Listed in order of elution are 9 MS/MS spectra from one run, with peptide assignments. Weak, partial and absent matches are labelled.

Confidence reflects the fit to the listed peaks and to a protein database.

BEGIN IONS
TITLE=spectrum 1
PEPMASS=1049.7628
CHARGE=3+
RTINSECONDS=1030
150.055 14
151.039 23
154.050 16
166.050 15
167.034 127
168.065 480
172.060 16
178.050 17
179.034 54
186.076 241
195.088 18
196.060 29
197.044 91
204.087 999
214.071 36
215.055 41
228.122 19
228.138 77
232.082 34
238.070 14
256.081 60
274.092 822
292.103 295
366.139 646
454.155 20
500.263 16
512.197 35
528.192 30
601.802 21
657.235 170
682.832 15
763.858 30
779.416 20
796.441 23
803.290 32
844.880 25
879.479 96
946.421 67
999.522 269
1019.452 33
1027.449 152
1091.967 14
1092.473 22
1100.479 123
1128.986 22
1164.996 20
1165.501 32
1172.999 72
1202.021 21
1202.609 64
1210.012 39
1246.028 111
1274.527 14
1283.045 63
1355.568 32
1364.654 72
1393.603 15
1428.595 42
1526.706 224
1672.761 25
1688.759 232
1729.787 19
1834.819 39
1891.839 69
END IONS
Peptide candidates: no reliable match

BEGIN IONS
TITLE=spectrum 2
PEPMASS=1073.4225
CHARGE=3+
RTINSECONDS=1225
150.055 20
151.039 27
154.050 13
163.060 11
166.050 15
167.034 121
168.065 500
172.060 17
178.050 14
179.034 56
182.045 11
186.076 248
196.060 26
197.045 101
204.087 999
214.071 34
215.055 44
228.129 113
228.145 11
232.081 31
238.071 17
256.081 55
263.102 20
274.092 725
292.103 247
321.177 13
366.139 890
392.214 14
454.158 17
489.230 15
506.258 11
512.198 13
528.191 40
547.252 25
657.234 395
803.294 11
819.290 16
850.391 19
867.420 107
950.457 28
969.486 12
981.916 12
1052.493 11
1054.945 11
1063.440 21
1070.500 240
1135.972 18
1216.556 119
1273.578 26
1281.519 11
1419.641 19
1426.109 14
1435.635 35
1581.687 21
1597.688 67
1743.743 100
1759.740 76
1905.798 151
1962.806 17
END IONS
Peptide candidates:
1. DFVN(HexNAc4Hex5Fuc1NeuAc2)ASSK	0.90
PTMs: an N-glycan of composition HexNAc4Hex5Fuc1NeuAc2 on N4 | Calculated mass: 3217.2438 Da | Matched intensity: 80% | Residues whose order the peaks leave open: D1-F2, S6-K8
Identified fragments:
204.09 ox HexNAc
366.14 ox HexHexNAc
274.09 ox NeuAc-H2O
168.07 ox HexNAc-2H2O
657.23 ox HexHexNAcNeuAc
186.08 ox HexNAc-H2O
292.10 ox NeuAc
1070.50 Y1
1216.56 Y1+Fuc
867.42 Y0
1759.74 Y5
1597.69 Y4
528.19 ox Hex2HexNAc
1435.64 Y3
1273.58 Y2
547.25 b(5)
263.10 b(2)
1419.64 Y2+Fuc
489.23 y(5)-NH3
392.21 y(4)
512.20 ox HexHexNAcFuc
321.18 y(3)
506.26 y(5)

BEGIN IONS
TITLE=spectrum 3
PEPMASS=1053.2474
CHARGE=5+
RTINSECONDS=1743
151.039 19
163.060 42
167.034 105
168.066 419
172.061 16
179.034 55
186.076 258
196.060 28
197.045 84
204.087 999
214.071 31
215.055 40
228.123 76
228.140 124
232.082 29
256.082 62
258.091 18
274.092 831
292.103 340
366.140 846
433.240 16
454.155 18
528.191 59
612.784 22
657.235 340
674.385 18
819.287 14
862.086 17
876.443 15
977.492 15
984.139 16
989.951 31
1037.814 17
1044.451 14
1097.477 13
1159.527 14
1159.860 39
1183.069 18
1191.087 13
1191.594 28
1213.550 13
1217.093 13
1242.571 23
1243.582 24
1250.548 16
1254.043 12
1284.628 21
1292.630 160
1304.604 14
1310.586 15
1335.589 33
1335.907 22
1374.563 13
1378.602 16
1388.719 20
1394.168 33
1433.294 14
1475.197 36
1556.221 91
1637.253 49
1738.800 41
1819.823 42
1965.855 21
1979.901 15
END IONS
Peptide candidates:
1. NNATVHEQVGGPSLTSDLQAQSK with an N-glycan of about 2880 Da, composition not settled, taking the precursor as the M+1 isotope peak	0.90
Identified fragments:
204.09 ox HexNAc
366.14 ox HexHexNAc
168.07 ox HexNAc-2H2O
186.08 ox HexNAc-H2O
1292.63 Y1++
1556.22 Y4++
528.19 ox Hex2HexNAc
1637.25 Y5++
1475.20 Y3++
1394.17 Y2++
1191.59 Y0++ M+1
674.39 y(6)
862.09 Y1+++
1037.81 Y4+++
433.24 y(4)
876.44 y(8)
977.49 y(9)
1191.09 Y0++

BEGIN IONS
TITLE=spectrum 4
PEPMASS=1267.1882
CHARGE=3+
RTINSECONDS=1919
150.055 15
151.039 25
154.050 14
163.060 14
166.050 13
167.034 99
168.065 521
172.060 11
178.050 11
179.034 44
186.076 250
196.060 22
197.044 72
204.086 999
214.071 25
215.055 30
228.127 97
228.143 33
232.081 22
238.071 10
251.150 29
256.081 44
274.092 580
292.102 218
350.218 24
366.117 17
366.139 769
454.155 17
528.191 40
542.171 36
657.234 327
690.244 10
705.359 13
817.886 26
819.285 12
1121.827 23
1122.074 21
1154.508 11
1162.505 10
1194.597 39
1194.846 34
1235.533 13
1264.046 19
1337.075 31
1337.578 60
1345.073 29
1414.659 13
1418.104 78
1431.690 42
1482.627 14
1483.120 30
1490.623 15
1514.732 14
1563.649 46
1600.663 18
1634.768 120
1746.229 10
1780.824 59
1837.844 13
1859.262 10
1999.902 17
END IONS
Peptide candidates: not identified

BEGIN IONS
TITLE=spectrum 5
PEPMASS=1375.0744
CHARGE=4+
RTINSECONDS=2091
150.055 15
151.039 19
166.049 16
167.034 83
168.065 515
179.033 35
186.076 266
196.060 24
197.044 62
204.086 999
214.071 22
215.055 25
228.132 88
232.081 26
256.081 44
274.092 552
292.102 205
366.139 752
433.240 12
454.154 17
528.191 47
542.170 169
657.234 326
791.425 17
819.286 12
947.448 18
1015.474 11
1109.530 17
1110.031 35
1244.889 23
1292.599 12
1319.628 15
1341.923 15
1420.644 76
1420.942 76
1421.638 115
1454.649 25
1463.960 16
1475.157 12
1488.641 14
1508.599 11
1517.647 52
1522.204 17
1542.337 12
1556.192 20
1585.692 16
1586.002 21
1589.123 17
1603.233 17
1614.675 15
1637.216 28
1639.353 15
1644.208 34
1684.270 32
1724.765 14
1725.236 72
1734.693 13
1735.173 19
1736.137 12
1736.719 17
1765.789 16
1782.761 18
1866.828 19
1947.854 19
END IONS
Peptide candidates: no peptide assigned

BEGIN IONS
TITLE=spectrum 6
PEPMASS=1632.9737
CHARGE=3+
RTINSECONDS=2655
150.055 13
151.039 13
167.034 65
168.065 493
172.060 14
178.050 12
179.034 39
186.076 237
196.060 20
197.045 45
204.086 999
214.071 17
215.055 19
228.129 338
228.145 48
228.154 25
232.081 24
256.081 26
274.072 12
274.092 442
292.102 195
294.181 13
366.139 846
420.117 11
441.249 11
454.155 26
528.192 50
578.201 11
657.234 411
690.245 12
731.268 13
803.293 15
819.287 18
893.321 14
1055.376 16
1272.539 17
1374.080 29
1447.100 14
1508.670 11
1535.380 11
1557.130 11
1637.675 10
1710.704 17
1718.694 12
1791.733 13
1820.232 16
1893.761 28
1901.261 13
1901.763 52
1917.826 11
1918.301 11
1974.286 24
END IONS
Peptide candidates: unassigned

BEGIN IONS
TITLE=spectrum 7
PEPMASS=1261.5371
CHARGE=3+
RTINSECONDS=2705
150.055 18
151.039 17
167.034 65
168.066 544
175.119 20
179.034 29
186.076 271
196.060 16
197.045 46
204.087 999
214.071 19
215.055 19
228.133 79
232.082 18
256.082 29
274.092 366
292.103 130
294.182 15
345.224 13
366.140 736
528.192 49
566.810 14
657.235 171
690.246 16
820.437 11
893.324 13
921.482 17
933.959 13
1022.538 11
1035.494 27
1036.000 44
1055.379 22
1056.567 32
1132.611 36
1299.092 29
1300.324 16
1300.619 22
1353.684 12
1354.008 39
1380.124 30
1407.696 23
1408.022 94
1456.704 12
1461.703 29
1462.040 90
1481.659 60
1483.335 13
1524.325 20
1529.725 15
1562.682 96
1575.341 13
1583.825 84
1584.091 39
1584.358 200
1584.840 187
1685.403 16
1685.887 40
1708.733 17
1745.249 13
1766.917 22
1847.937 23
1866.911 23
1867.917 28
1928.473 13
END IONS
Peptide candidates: no peptide assigned

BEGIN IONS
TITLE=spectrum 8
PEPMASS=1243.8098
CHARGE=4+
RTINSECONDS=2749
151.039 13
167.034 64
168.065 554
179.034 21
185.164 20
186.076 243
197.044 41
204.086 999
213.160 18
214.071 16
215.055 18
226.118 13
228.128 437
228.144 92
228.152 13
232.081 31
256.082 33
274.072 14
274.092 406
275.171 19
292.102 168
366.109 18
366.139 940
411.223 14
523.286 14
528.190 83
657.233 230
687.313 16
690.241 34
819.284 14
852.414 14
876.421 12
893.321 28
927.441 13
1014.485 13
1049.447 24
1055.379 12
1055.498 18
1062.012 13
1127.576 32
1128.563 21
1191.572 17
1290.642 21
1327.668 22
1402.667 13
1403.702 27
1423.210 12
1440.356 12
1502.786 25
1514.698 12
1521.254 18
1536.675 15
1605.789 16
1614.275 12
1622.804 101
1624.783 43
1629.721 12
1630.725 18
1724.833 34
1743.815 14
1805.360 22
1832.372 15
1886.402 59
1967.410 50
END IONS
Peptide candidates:
1. IVLDPSGSMNIYLVLDGSDSIGASNFTGAK carrying about 1931 Da of N-glycan of unsettled composition	0.90
Identified fragments:
204.09 ox HexNAc
366.14 ox HexHexNAc
168.07 ox HexNAc-2H2O
186.08 ox HexNAc-H2O
1622.80 Y1++
528.19 ox Hex2HexNAc
1886.40 Y4++
1967.41 Y5++
1127.58 b(11)
1403.70 b(13)
1502.79 b(14)
1805.36 Y3++
1290.64 b(12)
1128.56 y(22)-NH3++
185.16 a(2)
275.17 y(3)
1521.25 Y0++
213.16 b(2)
852.41 y(9)
523.29 y(5)
1014.49 b(10)

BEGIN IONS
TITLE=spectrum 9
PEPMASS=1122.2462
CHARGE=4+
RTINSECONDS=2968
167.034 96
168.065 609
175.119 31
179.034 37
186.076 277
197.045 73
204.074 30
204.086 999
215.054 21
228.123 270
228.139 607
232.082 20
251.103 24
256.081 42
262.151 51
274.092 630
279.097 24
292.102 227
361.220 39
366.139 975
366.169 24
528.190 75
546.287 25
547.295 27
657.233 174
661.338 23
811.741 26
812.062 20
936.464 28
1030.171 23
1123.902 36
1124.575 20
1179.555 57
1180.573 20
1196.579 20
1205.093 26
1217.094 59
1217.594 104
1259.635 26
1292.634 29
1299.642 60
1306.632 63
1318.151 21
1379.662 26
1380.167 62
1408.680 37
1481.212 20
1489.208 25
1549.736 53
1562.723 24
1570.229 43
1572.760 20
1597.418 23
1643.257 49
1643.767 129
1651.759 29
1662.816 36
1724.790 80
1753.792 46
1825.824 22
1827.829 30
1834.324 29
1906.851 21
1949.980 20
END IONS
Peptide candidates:
1. MLNTSSLLEQLNEQFNWVSR plus an N-glycan near 2077 Da; its composition is open	0.90
Identified fragments:
204.09 ox HexNAc
366.14 ox HexHexNAc
168.07 ox HexNAc-2H2O
186.08 ox HexNAc-H2O
528.19 ox Hex2HexNAc
1306.63 Y1++
1380.17 Y1+Fuc++ M+1
1179.56 y(9)
1549.74 y(12)
262.15 y(2)
1570.23 Y4++
361.22 y(3)
1662.82 y(13)
175.12 y(1)
1292.63 y(10)
936.46 y(7)
547.30 y(4)
1205.09 Y0++
1379.66 Y1+Fuc++
1489.21 Y3++
661.34 y(5)
1481.21 Y2+Fuc++
1949.98 y(16)

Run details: Experimental condition: material: serum. The digestion used trypsin. Fragmentation = HCD.